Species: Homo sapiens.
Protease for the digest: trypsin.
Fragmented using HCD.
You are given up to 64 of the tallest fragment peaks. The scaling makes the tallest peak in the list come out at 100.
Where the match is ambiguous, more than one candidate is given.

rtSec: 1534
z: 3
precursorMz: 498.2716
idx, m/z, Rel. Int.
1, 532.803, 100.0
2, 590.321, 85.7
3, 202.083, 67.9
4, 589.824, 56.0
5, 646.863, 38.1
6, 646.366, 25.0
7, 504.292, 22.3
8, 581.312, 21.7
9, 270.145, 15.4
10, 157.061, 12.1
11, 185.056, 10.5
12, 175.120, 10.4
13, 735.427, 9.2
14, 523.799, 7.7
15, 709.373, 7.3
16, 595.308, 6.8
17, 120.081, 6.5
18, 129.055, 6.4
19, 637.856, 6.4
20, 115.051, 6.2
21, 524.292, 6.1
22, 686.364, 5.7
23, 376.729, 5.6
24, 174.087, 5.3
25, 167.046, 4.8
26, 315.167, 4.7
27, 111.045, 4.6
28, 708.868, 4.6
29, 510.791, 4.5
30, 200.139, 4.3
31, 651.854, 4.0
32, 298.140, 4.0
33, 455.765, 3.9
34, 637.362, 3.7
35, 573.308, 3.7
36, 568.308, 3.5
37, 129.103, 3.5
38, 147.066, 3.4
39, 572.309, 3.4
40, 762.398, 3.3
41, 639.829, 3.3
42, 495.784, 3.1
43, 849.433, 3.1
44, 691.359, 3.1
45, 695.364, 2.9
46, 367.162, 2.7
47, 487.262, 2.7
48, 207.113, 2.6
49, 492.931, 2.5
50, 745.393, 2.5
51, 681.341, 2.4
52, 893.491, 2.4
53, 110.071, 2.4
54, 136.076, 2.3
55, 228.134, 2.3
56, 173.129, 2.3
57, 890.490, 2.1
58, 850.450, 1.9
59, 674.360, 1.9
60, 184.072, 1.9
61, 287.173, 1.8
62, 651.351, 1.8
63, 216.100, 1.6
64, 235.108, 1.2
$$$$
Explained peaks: 532.803 -> y(10)^2+, 202.083 -> b(2), 589.824 -> y(11)^2+, 646.863 -> y(12)^2+ isotope, 646.366 -> y(12)^2+, 504.292 -> y(9)^2+, 581.312 -> y(11)-NH3^2+, 185.056 -> b(2)-NH3, 175.120 -> y(1), 735.427 -> y(6)-NH3, 523.799 -> y(10)-H2O^2+, 637.856 -> y(12)-NH3^2+, 524.292 -> y(10)-NH3^2+, 376.729 -> y(6)^2+, 174.087 -> a(2), 315.167 -> b(3), 200.139 -> int. NI-CO, 298.140 -> b(3)-NH3, 455.765 -> y(8)^2+, 637.362 -> y(12)-H2O^2+, 495.784 -> y(9)-NH3^2+, 893.491 -> y(8)-NH3, 228.134 -> int. NI, 184.072 -> b(2)-H2O, 287.173 -> a(3)
Match: SNINGPGTPRPLNR
Est. probability: 0.99
Error: +1.6 ppm; Bond coverage: 7 of 13; From protein: Serine/threonine-protein phosphatase 4 regulatory subunit 2 (PPP4R2, Q9NY27); Species: Homo sapiens; Residues the ladder does not order: S1-N2, G7-T8, P9-N13